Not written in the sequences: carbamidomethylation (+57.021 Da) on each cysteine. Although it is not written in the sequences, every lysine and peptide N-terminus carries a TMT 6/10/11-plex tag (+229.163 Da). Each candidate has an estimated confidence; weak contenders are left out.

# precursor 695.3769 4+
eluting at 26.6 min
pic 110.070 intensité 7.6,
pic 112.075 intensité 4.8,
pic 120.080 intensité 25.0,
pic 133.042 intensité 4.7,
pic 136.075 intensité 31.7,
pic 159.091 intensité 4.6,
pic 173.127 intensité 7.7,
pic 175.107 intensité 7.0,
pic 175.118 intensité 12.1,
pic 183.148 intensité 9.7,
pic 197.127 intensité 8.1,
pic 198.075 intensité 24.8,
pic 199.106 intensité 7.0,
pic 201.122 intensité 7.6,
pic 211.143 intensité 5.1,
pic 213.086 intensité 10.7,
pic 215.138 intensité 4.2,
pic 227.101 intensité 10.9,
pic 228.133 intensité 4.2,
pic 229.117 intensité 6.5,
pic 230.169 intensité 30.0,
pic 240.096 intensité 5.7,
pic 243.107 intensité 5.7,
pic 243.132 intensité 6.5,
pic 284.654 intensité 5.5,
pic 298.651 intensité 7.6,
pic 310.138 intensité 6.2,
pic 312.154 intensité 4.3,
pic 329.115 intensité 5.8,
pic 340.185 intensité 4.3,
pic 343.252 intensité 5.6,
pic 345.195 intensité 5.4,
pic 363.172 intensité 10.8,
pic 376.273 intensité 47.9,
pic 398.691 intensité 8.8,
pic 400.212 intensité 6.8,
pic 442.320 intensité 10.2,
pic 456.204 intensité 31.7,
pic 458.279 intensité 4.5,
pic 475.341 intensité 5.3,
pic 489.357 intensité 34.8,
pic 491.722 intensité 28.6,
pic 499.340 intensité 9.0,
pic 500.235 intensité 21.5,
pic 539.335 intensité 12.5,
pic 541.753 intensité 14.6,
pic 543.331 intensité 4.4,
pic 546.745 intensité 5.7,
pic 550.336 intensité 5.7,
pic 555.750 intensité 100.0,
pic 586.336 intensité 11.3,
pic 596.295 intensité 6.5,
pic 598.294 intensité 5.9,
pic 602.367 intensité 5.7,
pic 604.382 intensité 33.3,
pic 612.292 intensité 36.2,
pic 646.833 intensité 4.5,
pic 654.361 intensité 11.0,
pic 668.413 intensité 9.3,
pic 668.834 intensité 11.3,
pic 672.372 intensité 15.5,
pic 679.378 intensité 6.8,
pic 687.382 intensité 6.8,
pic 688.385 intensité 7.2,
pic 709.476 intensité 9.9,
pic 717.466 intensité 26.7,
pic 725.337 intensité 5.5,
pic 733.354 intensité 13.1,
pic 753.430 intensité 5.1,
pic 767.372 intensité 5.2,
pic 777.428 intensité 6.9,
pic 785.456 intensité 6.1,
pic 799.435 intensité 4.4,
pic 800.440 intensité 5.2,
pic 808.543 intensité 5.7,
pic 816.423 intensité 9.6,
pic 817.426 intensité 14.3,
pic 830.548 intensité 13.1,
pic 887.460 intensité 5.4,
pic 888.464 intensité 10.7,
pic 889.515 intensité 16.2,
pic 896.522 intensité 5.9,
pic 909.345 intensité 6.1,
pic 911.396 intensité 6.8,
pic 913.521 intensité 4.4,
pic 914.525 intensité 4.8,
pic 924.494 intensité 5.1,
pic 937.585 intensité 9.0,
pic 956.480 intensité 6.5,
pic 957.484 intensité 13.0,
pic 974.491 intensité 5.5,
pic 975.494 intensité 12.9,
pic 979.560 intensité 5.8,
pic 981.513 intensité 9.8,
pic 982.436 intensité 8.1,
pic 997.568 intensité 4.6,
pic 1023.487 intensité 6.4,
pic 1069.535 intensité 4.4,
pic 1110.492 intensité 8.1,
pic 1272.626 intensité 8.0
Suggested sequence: N[Deamidated]GGHEADAQILELNQQLLDLK
Est. probability: 99%
PTMs: deamidation on N1 | Molecular formula: C115[13C]8H202N30[15N]2O40 | Calculated mass: 2777.4965 Da | Mass error: -6.5 ppm | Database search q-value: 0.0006 | Observed mass: 2777.478 Da
Fragment assignments:
110.070  H immonium
201.122  internal-LD-CO
215.138  internal-LE-CO
228.133  internal-LN
229.117  internal-LD
230.169  intact tag
243.107  internal-NQ
243.132  internal-LE
298.651  b4(2+)
345.195  b1
363.172  b5(2+)
376.273  y1
398.691  b6(2+)
456.204  b7(2+)
489.357  y2
491.722  b8(2+)
546.745  b9-H2O(2+)
555.750  b9(2+)
596.295  b4
604.382  y3
612.292  b10(2+)
668.834  b11(2+)
717.466  y4
725.337  b5
733.354  b12(2+)
830.548  y5
911.396  b7
982.436  b8
1110.492  b9

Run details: Proteins were proteolysed with trypsin. Fragmentation method: HCD.